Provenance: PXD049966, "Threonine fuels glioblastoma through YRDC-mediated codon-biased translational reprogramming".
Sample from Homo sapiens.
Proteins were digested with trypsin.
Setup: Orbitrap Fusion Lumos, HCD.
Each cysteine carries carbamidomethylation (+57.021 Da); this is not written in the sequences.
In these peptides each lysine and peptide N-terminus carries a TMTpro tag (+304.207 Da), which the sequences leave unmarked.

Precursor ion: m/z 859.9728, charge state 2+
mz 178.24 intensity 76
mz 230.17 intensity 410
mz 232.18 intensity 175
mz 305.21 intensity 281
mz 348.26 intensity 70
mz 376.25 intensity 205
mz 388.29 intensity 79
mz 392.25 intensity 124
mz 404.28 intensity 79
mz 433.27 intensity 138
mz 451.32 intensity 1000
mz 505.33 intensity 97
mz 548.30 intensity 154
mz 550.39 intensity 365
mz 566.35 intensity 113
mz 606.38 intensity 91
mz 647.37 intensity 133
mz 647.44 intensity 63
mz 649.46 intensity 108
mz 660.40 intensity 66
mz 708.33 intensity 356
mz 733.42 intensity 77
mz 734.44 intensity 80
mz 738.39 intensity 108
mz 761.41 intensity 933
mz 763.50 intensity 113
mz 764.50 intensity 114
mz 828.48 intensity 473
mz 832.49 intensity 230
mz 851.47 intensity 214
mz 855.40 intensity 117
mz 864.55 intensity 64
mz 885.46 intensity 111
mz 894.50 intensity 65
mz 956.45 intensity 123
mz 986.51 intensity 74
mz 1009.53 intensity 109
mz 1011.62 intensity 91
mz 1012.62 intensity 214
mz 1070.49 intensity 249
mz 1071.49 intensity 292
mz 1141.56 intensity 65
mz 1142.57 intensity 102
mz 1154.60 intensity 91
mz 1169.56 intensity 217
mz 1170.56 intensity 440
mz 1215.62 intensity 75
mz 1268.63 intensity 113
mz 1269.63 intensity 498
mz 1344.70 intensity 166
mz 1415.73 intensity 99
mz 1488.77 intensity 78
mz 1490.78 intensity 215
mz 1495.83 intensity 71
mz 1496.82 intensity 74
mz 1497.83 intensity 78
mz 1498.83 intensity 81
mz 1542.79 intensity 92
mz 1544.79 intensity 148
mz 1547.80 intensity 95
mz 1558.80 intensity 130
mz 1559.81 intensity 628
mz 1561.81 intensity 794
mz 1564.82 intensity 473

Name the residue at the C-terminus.
The residue is lysine (K).

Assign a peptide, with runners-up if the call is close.
1. AGCDFTNVVK: 98%

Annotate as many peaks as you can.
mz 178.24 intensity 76 unknown
mz 230.17 intensity 410 unknown
mz 232.18 intensity 175 unknown
mz 305.21 intensity 281 tag ion
mz 348.26 intensity 70 a1
mz 376.25 intensity 205 b1
mz 388.29 intensity 79 unknown
mz 392.25 intensity 124 unknown
mz 404.28 intensity 79 unknown
mz 433.27 intensity 138 b2
mz 451.32 intensity 1000 y1
mz 505.33 intensity 97 unknown
mz 548.30 intensity 154 unknown
mz 550.39 intensity 365 y2
mz 566.35 intensity 113 unknown
mz 606.38 intensity 91 unknown
mz 647.37 intensity 133 unknown
mz 647.44 intensity 63 unknown
mz 649.46 intensity 108 y3
mz 660.40 intensity 66 unknown
mz 708.33 intensity 356 b4
mz 733.42 intensity 77 unknown
mz 734.44 intensity 80 unknown
mz 738.39 intensity 108 unknown
mz 761.41 intensity 933 unknown
mz 763.50 intensity 113 y4
mz 764.50 intensity 114 unknown
mz 828.48 intensity 473 unknown
mz 832.49 intensity 230 unknown
mz 851.47 intensity 214 unknown
mz 855.40 intensity 117 b5
mz 864.55 intensity 64 y5
mz 885.46 intensity 111 unknown
mz 894.50 intensity 65 unknown
mz 956.45 intensity 123 b6
mz 986.51 intensity 74 unknown
mz 1009.53 intensity 109 unknown
mz 1011.62 intensity 91 y6
mz 1012.62 intensity 214 unknown
mz 1070.49 intensity 249 b7
mz 1071.49 intensity 292 b7 iso1
mz 1141.56 intensity 65 a8
mz 1142.57 intensity 102 unknown
mz 1154.60 intensity 91 unknown
mz 1169.56 intensity 217 b8
mz 1170.56 intensity 440 unknown
mz 1215.62 intensity 75 unknown
mz 1268.63 intensity 113 b9
mz 1269.63 intensity 498 unknown
mz 1344.70 intensity 166 unknown
mz 1415.73 intensity 99 unknown
mz 1488.77 intensity 78 unknown
mz 1490.78 intensity 215 unknown
mz 1495.83 intensity 71 unknown
mz 1496.82 intensity 74 unknown
mz 1497.83 intensity 78 unknown
mz 1498.83 intensity 81 unknown
mz 1542.79 intensity 92 unknown
mz 1544.79 intensity 148 unknown
mz 1547.80 intensity 95 unknown
mz 1558.80 intensity 130 unknown
mz 1559.81 intensity 628 unknown
mz 1561.81 intensity 794 unknown
mz 1564.82 intensity 473 unknown